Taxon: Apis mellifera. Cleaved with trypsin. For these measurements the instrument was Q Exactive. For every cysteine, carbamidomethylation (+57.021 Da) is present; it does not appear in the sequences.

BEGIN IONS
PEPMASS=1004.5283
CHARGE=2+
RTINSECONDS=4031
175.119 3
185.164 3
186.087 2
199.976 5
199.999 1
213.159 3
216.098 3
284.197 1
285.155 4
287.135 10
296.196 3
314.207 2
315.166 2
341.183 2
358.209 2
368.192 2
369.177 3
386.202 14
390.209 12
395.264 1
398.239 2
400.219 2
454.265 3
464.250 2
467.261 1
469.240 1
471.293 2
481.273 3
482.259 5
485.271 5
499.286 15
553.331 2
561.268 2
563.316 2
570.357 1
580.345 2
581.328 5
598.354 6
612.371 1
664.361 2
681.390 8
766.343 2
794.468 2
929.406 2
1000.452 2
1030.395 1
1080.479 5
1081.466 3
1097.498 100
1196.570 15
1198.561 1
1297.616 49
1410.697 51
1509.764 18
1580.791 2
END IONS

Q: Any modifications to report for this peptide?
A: No.

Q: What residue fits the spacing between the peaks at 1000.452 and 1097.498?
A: The gap amounts to 97.046; the matching residue is proline (P) at residue mass 97.053.

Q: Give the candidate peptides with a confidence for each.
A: {"IVTNAVITVPAYFNDSQR": 0.99}

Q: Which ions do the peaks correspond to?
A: {"y1": 175.119, "y3": 390.209, "y6": 766.343, "y7": 929.406, "y8": 1000.452, "y9": 1097.498, "y10": 1196.570, "y11": 1297.616, "y12": 1410.697, "y13": 1509.764, "y14": 1580.791, "b2": 213.159, "b3": 314.207, "b5": 499.286, "b6": 598.354, "y9-NH3": 1080.479, "b3-H2O": 296.196, "b5-H2O": 481.273, "b5-NH3": 482.259, "b6-H2O": 580.345, "b6-NH3": 581.328, "b8-H2O": 794.468, "a2": 185.164, "a5": 471.293, "a6": 570.357, "NA internal": 186.087, "TN internal": 216.098, "AVI internal": 284.197, "NAV internal": 285.155, "TNA internal": 287.135, "VTN internal": 315.166, "VTNA internal": 386.202, "NAVI internal": 398.239}

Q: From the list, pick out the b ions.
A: b2, b3, b5 and b6.

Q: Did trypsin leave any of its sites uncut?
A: No site was missed.

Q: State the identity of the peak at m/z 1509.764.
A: The peak at m/z 1509.764 belongs to y13, i.e. the last 13 residues (VITVPAYFNDSQR), charge 1+.